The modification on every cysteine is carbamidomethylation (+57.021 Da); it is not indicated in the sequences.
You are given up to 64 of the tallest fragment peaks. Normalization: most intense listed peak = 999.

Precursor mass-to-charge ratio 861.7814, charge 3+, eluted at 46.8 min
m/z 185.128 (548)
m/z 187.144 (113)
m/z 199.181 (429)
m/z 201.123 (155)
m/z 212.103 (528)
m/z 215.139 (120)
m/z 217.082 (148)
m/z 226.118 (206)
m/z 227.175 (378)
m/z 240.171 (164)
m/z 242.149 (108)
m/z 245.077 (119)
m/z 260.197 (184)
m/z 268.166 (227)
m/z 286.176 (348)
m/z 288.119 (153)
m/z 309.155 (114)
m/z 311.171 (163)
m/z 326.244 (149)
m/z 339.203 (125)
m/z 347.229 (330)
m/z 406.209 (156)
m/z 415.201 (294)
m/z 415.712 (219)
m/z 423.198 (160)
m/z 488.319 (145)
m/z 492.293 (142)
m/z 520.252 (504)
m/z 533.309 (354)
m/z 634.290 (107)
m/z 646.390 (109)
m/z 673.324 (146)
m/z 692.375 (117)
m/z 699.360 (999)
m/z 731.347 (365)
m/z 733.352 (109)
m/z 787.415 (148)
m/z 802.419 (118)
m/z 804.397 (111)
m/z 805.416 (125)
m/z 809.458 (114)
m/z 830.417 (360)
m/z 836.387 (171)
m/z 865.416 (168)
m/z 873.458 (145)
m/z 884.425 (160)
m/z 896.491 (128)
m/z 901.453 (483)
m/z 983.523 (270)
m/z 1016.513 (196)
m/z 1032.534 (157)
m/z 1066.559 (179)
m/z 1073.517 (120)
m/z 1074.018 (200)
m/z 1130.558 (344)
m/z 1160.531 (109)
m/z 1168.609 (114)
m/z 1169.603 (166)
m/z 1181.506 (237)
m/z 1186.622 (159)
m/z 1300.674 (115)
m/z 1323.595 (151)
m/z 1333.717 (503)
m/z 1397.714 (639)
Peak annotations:
- 260.197: y2 +LK
- 347.229: y3 +S
- 533.309: y4 +W
- 646.390: y5 +I
- 809.458: y6 +Y
- 896.491: y7 +S
- 983.523: y8 +S
- 1130.558: y9 +M[Oxidation]
- 1300.674: y11 +GI
- 1397.714: y12 +P
- 699.360: y12^2
- 185.128: b2 +IA
- 286.176: b3 +T
- 805.416: b8
- 1016.513: b10 +PN
- 1186.622: b12 +VA
- 1066.559: y9-64
- 1333.717: y12-64
- 268.166: b3-18
- 787.415: b8-18
- 1168.609: b12-18
- 1169.603: b12-17
- 226.118: APG internal
- 309.155: PPN internal
- 311.171: PNV internal
- 339.203: APGI internal
- 406.209: PPPN internal
- 415.201: PGIM[Oxidation] internal
- 423.198: PPNN internal
- 520.252: PPPNN internal
- 634.290: PPNNPN internal
Top hit: IATPPPNNPNVAPGIM[Oxidation]SSYIWSLK, probability 99%
Modifications: oxidation on M16
Theoretical neutral mass: 2582.3203 Da
Mass error: +0.8 ppm
Share of listed intensity explained: 56%
Bonds covered: 14 of 23
Protein: Na(+)-translocating NADH-quinone reductase subunit F (nqrF, B6EIC8)
Position in protein: 230-253
Organism: Aliivibrio salmonicida
Measured neutral mass: 2582.322 Da
Order not shown by the fragments: I1-A2, P4-N8, P9-N10, V11-A12, G14-I15, L23-K24

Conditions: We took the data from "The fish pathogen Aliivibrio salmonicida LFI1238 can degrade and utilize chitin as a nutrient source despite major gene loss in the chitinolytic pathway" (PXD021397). The sample was taken from Aliivibrio salmonicida LFI1238. Conditions of this sample: strain: LFI1238; medium: minimal medium with 1% beta-chitin as sole carbon source; time: mid-exponential phase. Proteolysis: trypsin. These are HCD spectra acquired on Q Exactive.